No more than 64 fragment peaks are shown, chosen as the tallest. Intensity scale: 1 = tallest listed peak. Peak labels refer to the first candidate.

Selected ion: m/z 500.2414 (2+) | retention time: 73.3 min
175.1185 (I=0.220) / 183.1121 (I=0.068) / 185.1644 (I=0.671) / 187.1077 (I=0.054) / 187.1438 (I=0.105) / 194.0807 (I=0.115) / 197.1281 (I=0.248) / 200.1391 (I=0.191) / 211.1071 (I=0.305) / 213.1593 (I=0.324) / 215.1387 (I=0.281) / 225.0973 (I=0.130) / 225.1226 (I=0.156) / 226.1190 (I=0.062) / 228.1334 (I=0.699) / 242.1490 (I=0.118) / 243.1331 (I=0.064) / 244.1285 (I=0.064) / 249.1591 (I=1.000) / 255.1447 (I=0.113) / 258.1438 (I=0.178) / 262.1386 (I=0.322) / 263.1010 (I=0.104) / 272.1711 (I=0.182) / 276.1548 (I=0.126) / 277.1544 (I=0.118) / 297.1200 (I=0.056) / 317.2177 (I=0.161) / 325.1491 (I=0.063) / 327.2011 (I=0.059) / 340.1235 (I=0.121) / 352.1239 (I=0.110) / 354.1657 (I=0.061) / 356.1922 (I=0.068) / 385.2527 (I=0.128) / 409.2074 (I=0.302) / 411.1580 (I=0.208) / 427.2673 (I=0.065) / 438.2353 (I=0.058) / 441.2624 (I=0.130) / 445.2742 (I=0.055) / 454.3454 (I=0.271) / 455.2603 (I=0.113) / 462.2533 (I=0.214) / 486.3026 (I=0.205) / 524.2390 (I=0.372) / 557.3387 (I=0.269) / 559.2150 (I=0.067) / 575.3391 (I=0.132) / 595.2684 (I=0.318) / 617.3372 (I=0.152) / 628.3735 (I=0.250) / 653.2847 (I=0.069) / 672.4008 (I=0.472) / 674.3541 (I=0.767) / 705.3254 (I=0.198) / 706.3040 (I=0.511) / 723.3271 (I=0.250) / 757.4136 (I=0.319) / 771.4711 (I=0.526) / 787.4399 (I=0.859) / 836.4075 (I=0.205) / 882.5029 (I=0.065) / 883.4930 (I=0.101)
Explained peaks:
249.1591 a2
706.3040 y6-NH3
524.2390 y4
262.1386 y2
595.2684 y5
409.2074 y3
723.3271 y6
836.4075 y7
705.3254 y6-H2O
277.1544 b2
244.1285 y2-H2O
Top candidate: YLQADFDK
Certainty: secure
Mods: none | Molecular formula: C46H66N10O15 | Precursor error: -2.7 ppm | Share of listed intensity explained: 25% | Bonds covered: 6 of 7 | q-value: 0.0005 | Species: Pseudomonas aeruginosa | Observed mass: 998.468 Da | Residues the ladder does not order: D7-K8
Probably co-isolated: ELEAATLPR [z=2] - y1 175.1185, b2 243.1331, y2 272.1711, y3 385.2527, y4 486.3026, y5 557.3387, y6 628.3735, y7 757.4136

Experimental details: The sample was prepared from Pseudomonas aeruginosa PAO1. Sample details: material: cells; medium: M9 minimal medium; time: 16 h (mid-log phase). Proteolysis: trypsin. Instrument for these spectra: Q Exactive.